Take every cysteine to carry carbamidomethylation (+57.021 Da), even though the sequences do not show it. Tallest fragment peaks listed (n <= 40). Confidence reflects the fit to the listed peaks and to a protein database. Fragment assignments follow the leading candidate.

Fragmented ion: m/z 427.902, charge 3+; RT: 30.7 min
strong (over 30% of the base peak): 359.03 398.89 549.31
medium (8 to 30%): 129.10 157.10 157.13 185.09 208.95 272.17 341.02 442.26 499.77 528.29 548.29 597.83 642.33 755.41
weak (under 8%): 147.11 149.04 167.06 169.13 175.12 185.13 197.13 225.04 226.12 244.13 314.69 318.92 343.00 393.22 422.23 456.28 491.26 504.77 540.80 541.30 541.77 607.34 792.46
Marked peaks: {"y10³⁺": 398.89, "y9²⁺": 549.31, "y8²⁺": 499.77, "a2": 157.10, "y5": 642.33, "y6": 755.41, "y2": 272.17, "y10²⁺": 597.83, "y7²⁺": 442.26, "b2": 185.09, "y4": 528.29, "y1": 175.12, "y8-NH3²⁺": 491.26, "int. VDKL": 456.28, "prec-NH3³⁺": 422.23}
Peptide matches: {"SPVDKLNQQPR": "confident"}
Elemental formula: C54H92N18O18
Source protein: Vasculin (GPBP1, Q86WP2)
Residues: 276-286
Species: Homo sapiens
Residues the ladder does not order: none

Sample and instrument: The sample was taken from Homo sapiens. Fragmentation type: HCD.